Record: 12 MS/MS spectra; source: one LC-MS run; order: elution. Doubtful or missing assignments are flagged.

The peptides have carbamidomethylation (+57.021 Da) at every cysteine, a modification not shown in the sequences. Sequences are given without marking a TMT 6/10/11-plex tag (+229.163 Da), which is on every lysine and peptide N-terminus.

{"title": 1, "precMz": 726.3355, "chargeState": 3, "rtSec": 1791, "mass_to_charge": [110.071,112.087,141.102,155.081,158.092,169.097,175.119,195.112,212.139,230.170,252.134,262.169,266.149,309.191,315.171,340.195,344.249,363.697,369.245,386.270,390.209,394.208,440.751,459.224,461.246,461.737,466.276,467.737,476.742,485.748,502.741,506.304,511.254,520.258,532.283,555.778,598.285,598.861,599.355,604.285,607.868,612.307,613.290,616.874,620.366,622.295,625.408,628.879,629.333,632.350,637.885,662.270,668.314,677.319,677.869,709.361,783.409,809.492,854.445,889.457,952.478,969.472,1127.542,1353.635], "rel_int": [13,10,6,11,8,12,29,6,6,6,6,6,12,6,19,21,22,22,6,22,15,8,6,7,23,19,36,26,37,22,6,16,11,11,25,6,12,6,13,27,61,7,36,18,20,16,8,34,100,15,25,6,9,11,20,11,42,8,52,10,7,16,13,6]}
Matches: {"RHSS(ph)TGDSADAGPPAAGSAR": "65%", "RHS(ph)STGDSADAGPPAAGSAR": "30%"}
Identified fragments (first sequence):
* 175.119 = y1
* 390.209 = y4
* 461.246 = y5
* 532.283 = y6
* 629.333 = y7
* 315.171 = y7²⁺
* 363.697 = y8²⁺
* 783.409 = y9
* 854.445 = y10
* 969.472 = y11
* 1127.542 = y13
* 386.270 = b1
* 262.169 = b2²⁺
* 158.092 = y1-NH3
* 612.307 = y7-NH3
* 709.361 = y8-NH3
* 506.304 = b2-NH3
* 340.195 = b4-H3PO4²⁺
* 952.478 = b7-H3PO4
* 476.742 = b7-H3PO4²⁺
* 520.258 = b8-H3PO4²⁺
* 555.778 = b9-H3PO4²⁺
* 613.290 = b10-H3PO4²⁺
* 1353.635 = b12-H3PO4
* 677.319 = b12-H3PO4²⁺
* 141.102 = internal PA-CO
* 155.081 = internal GP
* 169.097 = internal PA
* 195.112 = internal PP
* 252.134 = internal GPP
* 266.149 = internal PPA
* 394.208 = internal PPAAG
* 110.071 = imm H
* 112.087 = imm R-NH3
* 230.170 = intact tag

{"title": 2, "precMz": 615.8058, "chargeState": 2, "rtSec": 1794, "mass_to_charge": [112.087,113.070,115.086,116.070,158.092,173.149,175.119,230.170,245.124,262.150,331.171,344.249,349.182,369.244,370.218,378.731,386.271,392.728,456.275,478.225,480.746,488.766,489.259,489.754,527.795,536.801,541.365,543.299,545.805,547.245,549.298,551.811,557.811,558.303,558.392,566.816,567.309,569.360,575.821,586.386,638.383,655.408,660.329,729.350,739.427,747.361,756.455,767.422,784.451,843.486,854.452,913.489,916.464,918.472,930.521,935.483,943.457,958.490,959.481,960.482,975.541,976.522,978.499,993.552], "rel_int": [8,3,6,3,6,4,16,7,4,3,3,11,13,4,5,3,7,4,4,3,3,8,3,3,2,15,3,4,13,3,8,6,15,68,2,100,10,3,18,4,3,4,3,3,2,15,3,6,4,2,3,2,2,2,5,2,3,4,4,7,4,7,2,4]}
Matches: {"RSIS(ph)ESSR": "99%"}
Calculated monoisotopic mass: 1229.5968 Da
Identified fragments:
* 175.119 = y1
* 262.150 = y2
* 349.182 = y3
* 478.225 = y4
* 386.271 = b1
* 586.386 = b3
* 158.092 = y1-NH3
* 245.124 = y2-NH3
* 331.171 = y3-H2O
* 547.245 = y5-H3PO4
* 660.329 = y6-H3PO4
* 747.361 = y7-H3PO4
* 456.275 = b2-NH3
* 569.360 = b3-NH3
* 655.408 = b4-H3PO4
* 784.451 = b5-H3PO4
* 392.728 = b5-H3PO4²⁺
* 558.392 = a3
* 566.816 = prec-H3PO4²⁺
* 112.087 = imm R-NH3
* 230.170 = intact tag

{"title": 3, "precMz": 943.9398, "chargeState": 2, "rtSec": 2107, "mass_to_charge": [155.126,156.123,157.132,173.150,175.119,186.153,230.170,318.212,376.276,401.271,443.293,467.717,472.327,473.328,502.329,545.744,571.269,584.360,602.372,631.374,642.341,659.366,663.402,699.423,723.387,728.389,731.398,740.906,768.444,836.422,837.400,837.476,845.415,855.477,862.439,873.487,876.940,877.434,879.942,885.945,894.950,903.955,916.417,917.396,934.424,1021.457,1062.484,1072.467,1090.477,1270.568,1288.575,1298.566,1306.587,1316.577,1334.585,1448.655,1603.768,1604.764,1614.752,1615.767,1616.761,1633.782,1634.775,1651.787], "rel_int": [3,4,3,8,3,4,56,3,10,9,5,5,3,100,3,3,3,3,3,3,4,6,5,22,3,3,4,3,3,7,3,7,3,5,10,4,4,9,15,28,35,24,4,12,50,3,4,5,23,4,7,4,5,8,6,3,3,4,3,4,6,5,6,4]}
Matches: {"GRSECDSS(ph)PEPK": "99%"}
Calculated monoisotopic mass: 1885.8647 Da
Identified fragments:
* 376.276 = y1
* 473.328 = y2
* 602.372 = y3
* 699.423 = y4
* 443.293 = b2
* 659.366 = b4
* 934.424 = b6
* 467.717 = b6²⁺
* 1021.457 = b7
* 584.360 = y3-H2O
* 768.444 = y5-H3PO4
* 855.477 = y6-H3PO4
* 642.341 = b4-NH3
* 916.417 = b6-H2O
* 917.396 = b6-NH3
* 1090.477 = b8-H3PO4
* 545.744 = b8-H3PO4²⁺
* 1316.577 = b10-H3PO4
* 502.329 = a3
* 631.374 = a4
* 894.950 = prec-H3PO4²⁺
* 230.170 = intact tag

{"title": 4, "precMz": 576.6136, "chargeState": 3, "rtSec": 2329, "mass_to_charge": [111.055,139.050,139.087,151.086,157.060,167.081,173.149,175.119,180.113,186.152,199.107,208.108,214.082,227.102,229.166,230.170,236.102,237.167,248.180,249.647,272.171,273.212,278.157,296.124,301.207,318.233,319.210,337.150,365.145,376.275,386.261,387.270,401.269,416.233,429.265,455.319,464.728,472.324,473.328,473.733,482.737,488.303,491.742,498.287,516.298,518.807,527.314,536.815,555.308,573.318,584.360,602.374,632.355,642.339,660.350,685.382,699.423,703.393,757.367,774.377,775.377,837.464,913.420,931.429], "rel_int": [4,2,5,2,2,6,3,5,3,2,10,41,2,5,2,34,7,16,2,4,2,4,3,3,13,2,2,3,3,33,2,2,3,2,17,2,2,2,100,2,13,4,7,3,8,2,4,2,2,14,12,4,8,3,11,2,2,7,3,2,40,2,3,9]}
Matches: {"AQSGSDSS(ph)PEPK": "90%", "AQSGSDS(ph)SPEPK": "10%"}
Calculated monoisotopic mass: 1726.8181 Da
Identified fragments (first sequence):
* 376.275 = y1
* 473.328 = y2
* 237.167 = y2²⁺
* 602.374 = y3
* 699.423 = y4
* 301.207 = b1
* 429.265 = b2
* 516.298 = b3
* 573.318 = b4
* 660.350 = b5
* 775.377 = b6
* 455.319 = y2-H2O
* 584.360 = y3-H2O
* 498.287 = b3-H2O
* 555.308 = b4-H2O
* 642.339 = b5-H2O
* 757.367 = b6-H2O
* 931.429 = b8-H3PO4
* 273.212 = a1
* 401.269 = a2
* 488.303 = a3
* 632.355 = a5
* 199.107 = internal PE-CO
* 227.102 = internal PE
* 230.170 = intact tag

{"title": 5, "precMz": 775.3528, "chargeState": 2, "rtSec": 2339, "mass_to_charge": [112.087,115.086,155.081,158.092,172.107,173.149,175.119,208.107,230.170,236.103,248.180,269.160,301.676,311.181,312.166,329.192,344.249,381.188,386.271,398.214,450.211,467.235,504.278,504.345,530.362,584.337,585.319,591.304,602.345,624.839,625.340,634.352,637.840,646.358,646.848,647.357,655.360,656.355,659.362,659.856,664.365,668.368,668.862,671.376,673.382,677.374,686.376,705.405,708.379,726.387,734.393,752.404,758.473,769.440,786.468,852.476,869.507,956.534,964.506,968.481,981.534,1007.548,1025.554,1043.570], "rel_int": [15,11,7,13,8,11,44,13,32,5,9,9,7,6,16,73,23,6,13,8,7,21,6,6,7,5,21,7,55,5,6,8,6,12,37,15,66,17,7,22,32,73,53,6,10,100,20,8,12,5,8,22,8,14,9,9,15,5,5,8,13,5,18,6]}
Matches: {"RTDALTS(ph)S(ph)PGR": "60%", "RTDALT(ph)SS(ph)PGR": "40%"}
Identified fragments (first sequence):
* 175.119 = y1
* 329.192 = y3
* 386.271 = b1
* 602.345 = b3
* 673.382 = b4
* 786.468 = b5
* 158.092 = y1-NH3
* 311.181 = y3-H2O
* 312.166 = y3-NH3
* 398.214 = y4-H3PO4
* 584.337 = b3-H2O
* 585.319 = b3-NH3
* 656.355 = b4-NH3
* 769.440 = b5-NH3
* 869.507 = b6-H2O
* 956.534 = b7-H3PO4
* 758.473 = a5
* 112.087 = imm R-NH3
* 230.170 = intact tag

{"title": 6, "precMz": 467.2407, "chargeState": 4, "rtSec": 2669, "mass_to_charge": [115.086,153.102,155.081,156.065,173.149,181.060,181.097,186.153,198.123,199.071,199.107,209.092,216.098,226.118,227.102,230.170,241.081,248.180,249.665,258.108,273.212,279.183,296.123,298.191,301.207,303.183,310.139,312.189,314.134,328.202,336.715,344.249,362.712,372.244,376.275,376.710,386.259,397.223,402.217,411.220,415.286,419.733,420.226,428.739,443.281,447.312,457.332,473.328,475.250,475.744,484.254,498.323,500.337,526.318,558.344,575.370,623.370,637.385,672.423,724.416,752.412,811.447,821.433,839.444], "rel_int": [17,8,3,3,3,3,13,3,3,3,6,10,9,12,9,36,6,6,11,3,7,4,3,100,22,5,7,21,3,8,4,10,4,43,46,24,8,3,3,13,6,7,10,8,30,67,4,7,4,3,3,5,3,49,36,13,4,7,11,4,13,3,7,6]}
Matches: {"AAAT(ph)PESQEPQAK": "99%"}
Calculated monoisotopic mass: 1864.9338 Da
Identified fragments:
* 376.275 = y1
* 447.312 = y2
* 575.370 = y3
* 672.423 = y4
* 336.715 = y4²⁺
* 301.207 = b1
* 372.244 = b2
* 443.281 = b3
* 558.344 = y3-NH3
* 328.202 = y4-NH3²⁺
* 526.318 = b4-H3PO4
* 623.370 = b5-H3PO4
* 752.412 = b6-H3PO4
* 839.444 = b7-H3PO4
* 273.212 = a1
* 344.249 = a2
* 415.286 = a3
* 198.123 = internal PQ-CO
* 199.107 = internal PE-CO
* 209.092 = internal PE-H2O
* 216.098 = internal SQ
* 226.118 = internal PQ
* 227.102 = internal PE
* 258.108 = internal QE
* 296.123 = internal PES-H2O
* 314.134 = internal PES
* 230.170 = intact tag

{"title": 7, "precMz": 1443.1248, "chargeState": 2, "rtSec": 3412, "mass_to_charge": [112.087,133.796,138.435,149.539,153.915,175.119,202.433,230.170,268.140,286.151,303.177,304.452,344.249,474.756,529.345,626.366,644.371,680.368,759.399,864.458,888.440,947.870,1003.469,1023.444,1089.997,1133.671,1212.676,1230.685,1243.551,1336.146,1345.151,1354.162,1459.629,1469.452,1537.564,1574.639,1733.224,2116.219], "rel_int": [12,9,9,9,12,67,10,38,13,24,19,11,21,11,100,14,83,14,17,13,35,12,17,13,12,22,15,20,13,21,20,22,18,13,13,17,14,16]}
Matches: {"RKTS(ph)SDDES(ph)EEDEDDLLQR": "40%", "RKTSS(ph)DDES(ph)EEDEDDLLQR": "35%", "RKT(ph)SSDDES(ph)EEDEDDLLQR": "25%"}
Identified fragments (first sequence):
* 175.119 = y1
* 303.177 = y2
* 529.345 = y4
* 644.371 = y5
* 759.399 = y6
* 888.440 = y7
* 1003.469 = y8
* 286.151 = y2-NH3
* 626.366 = y5-H2O
* 1243.551 = y10-H2O
* 1459.629 = y12-H3PO4
* 1574.639 = y13-H3PO4
* 1230.685 = b7-H3PO4
* 112.087 = imm R-NH3
* 230.170 = intact tag

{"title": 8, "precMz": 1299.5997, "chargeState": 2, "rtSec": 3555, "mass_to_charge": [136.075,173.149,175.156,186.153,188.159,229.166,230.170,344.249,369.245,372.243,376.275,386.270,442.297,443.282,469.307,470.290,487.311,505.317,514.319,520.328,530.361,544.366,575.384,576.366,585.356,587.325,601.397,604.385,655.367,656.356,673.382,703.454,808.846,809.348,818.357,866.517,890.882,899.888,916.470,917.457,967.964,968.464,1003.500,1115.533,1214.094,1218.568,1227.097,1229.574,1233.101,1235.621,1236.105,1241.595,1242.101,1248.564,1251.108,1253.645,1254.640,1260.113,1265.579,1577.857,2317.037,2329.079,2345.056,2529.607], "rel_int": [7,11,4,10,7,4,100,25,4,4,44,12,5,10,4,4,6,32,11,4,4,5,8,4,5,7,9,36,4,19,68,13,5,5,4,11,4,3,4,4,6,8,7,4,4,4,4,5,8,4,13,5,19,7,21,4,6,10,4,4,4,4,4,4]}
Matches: {"RTADSSSS(ph)EDEEEYVVEK": "50%", "RTADSS(ph)SSEDEEEYVVEK": "20%", "RTADSSS(ph)SEDEEEYVVEK": "15%", "RTADS(ph)SSSEDEEEYVVEK": "10%"}
Identified fragments (first sequence):
* 376.275 = y1
* 505.317 = y2
* 604.385 = y3
* 703.454 = y4
* 866.517 = y5
* 1253.645 = y8
* 386.270 = b1
* 673.382 = b4
* 1235.621 = y8-H2O
* 469.307 = b2-H2O
* 470.290 = b2-NH3
* 655.367 = b4-H2O
* 656.356 = b4-NH3
* 916.470 = b7-H2O
* 917.457 = b7-NH3
* 1003.500 = b8-H3PO4
* 530.361 = a3
* 136.075 = imm Y
* 230.170 = intact tag

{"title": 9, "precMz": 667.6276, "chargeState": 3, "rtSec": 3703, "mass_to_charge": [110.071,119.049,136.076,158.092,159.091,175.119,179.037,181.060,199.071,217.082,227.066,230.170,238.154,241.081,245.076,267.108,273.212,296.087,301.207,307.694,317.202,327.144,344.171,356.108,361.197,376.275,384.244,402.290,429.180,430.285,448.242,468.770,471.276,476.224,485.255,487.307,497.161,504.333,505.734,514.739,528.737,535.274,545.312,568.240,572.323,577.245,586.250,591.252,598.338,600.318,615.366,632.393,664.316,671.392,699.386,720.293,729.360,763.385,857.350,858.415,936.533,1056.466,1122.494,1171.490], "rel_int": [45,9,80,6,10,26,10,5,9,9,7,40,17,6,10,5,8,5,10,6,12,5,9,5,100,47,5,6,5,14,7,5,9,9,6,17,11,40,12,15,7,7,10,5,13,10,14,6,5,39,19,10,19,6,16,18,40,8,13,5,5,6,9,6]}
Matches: {"AM(ox)SEVTS(ph)LHEDDWR": "60%", "AM(ox)SEVT(ph)SLHEDDWR": "35%"}
Identified fragments (first sequence):
* 175.119 = y1
* 361.197 = y2
* 476.224 = y3
* 591.252 = y4
* 720.293 = y5
* 857.350 = y6
* 429.180 = y6²⁺
* 301.207 = b1
* 448.242 = b2
* 535.274 = b3
* 664.316 = b4
* 763.385 = b5
* 158.092 = y1-NH3
* 344.171 = y2-NH3
* 384.244 = b2-CH4SO
* 471.276 = b3-CH4SO
* 600.318 = b4-CH4SO
* 699.386 = b5-CH4SO
* 273.212 = a1
* 497.161 = internal EVTS(ph)
* 110.071 = imm H
* 159.091 = imm W
* 230.170 = intact tag

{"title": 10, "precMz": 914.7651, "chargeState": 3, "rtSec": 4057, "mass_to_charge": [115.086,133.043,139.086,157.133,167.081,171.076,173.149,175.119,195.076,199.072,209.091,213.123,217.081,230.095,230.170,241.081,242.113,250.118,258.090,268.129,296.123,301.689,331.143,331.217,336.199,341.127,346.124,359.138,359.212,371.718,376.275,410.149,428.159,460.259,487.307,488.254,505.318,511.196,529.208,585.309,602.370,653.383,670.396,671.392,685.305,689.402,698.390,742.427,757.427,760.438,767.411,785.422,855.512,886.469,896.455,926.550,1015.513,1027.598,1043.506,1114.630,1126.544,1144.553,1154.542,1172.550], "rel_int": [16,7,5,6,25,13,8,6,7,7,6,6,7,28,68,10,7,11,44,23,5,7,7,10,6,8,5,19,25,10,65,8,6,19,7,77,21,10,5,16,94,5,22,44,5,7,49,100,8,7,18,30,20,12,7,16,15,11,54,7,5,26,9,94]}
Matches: {"EEPLSEEEPCTSTAIAS(ph)PEK": "99%"}
Calculated monoisotopic mass: 2741.2760 Da
Identified fragments:
* 376.275 = y1
* 505.318 = y2
* 602.370 = y3
* 301.689 = y3²⁺
* 359.212 = b1
* 488.254 = b2
* 585.309 = b3
* 698.390 = b4
* 785.422 = b5
* 1043.506 = b7
* 1172.550 = b8
* 487.307 = y2-H2O
* 671.392 = y4-H3PO4
* 336.199 = y4-H3PO4²⁺
* 742.427 = y5-H3PO4
* 371.718 = y5-H3PO4²⁺
* 855.512 = y6-H3PO4
* 926.550 = y7-H3PO4
* 1027.598 = y8-H3PO4
* 1114.630 = y9-H3PO4
* 767.411 = b5-H2O
* 896.455 = b6-H2O
* 1154.542 = b8-H2O
* 331.217 = a1
* 460.259 = a2
* 670.396 = a4
* 757.427 = a5
* 1015.513 = a7
* 1144.553 = a8
* 199.072 = internal SE-H2O
* 217.081 = internal SE
* 230.095 = internal PC-CO
* 258.090 = internal PC
* 341.127 = internal PCT-H2O
* 346.124 = internal SEE
* 359.138 = internal PCT
* 685.305 = internal PLSEEE
* 133.043 = imm C(cam)
* 230.170 = intact tag

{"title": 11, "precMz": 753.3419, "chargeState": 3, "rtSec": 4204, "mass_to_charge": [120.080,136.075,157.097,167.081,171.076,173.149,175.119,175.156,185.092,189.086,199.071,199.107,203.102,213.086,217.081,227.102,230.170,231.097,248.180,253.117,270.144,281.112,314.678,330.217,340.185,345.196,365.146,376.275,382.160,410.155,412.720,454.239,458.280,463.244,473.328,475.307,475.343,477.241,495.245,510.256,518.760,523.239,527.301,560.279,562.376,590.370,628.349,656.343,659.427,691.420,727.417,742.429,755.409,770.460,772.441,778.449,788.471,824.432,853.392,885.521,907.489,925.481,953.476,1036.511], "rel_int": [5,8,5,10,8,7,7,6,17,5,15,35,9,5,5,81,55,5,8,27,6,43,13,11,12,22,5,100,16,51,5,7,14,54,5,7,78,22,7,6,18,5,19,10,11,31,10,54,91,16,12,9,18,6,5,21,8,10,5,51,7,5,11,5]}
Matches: {"DLS(ph)EVS(ph)ETTESTDVK": "45%", "DLS(ph)EVSET(ph)TESTDVK": "30%", "DLS(ph)EVSETT(ph)ESTDVK": "20%"}
Identified fragments (first sequence):
* 376.275 = y1
* 475.343 = y2
* 590.370 = y3
* 691.420 = y4
* 778.449 = y5
* 907.489 = y6
* 345.196 = b1
* 458.280 = b2
* 853.392 = b5
* 527.301 = b3-H3PO4
* 656.343 = b4-H3PO4
* 755.409 = b5-H3PO4
* 230.170 = intact tag

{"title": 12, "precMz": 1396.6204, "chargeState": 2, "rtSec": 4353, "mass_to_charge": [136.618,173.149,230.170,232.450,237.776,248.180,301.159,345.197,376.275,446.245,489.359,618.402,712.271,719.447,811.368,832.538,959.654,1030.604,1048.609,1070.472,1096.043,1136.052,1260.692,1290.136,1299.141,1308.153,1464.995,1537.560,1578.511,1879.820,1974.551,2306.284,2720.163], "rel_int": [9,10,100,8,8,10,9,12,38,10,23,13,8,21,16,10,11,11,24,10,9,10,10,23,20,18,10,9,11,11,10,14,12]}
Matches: {"DTYSDRS(ph)GSSS(ph)PDSEITELK": "25%", "DTYSDRSGS(ph)SS(ph)PDSEITELK": "25%", "DTYSDRSGSS(ph)S(ph)PDSEITELK": "25%", "DTYSDRS(ph)GS(ph)SSPDSEITELK": "5%"}
Identified fragments (first sequence):
* 376.275 = y1
* 489.359 = y2
* 618.402 = y3
* 719.447 = y4
* 832.538 = y5
* 1048.609 = y7
* 1260.692 = y9
* 345.197 = b1
* 446.245 = b2
* 811.368 = b5
* 1030.604 = y7-H2O
* 230.170 = intact tag

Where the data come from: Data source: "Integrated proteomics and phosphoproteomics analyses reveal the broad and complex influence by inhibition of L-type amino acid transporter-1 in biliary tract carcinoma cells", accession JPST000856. The sample originates from Homo sapiens. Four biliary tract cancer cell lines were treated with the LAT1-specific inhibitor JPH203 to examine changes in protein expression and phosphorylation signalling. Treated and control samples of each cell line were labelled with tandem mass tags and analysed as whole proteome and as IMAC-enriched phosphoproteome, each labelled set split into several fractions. Sample details: strain: KKU-055; material: biliary tract cancer cells; extract: IMAC phosphopeptide enrichment. Proteolysis was carried out with trypsin. The peptides were measured on Q Exactive.